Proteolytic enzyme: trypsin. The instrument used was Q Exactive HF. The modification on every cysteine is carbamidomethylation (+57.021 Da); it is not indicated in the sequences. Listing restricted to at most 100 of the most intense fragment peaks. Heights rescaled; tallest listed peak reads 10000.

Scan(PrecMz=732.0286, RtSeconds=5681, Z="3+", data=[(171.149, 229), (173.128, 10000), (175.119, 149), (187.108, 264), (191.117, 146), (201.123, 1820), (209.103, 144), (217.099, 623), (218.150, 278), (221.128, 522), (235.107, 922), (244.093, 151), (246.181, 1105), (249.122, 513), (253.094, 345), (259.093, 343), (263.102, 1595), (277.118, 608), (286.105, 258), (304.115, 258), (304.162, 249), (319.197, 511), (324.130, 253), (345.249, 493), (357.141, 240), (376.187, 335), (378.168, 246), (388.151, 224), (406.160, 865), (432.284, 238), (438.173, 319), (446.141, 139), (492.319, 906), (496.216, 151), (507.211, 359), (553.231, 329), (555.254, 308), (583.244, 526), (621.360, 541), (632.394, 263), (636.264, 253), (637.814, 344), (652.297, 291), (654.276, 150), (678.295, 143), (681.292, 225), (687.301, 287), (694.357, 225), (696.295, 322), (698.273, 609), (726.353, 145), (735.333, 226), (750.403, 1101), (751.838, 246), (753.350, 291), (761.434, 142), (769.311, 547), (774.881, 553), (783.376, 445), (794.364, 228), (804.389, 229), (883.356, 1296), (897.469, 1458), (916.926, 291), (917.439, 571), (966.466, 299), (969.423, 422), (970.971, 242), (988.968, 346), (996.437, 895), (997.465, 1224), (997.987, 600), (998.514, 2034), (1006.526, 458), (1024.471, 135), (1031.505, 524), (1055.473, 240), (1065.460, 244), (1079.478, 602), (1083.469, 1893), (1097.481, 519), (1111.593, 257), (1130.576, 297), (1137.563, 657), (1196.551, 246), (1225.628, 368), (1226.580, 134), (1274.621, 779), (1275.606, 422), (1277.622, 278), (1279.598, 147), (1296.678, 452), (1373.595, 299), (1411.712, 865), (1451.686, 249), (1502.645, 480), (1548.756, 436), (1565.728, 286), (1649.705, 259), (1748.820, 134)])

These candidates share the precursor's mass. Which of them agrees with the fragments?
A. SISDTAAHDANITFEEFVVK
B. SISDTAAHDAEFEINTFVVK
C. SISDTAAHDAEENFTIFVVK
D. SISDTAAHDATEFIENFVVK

Best fit: A

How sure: near certain, 99%
Fragment ions: y3 2+ = 173.128, b2 = 201.123, int AH = 209.103, int TF-CO = 221.128, y2 = 246.181, int TF = 249.122, int HD = 253.094, int EE = 259.093, int FE = 277.118, int SDT-H2O = 286.105, int SDT = 304.115, int AHD = 324.130, y3 = 345.249, int EFV = 376.187, int TFE = 378.168, int FEE-H2O = 388.151, int FEE = 406.160, int HDAN = 438.173, y4 = 492.319, int TFEE = 507.211, int FEEF = 553.231, y5 = 621.360, precursor-NH3 3+ = 726.353, y6 = 750.403, y13 2+ = 774.881, y7 = 897.469, b10 = 969.423, y18-NH3 2+ = 988.968, y18 2+ = 997.465, y8 = 998.514, b19 2+ = 1024.471, a11 = 1055.473, b11-H2O = 1065.460, b11 = 1083.469, y9 = 1111.593, b12 = 1196.551, y10 = 1225.628, b13-H2O = 1279.598, y11 = 1296.678, y12 = 1411.712, y13 = 1548.756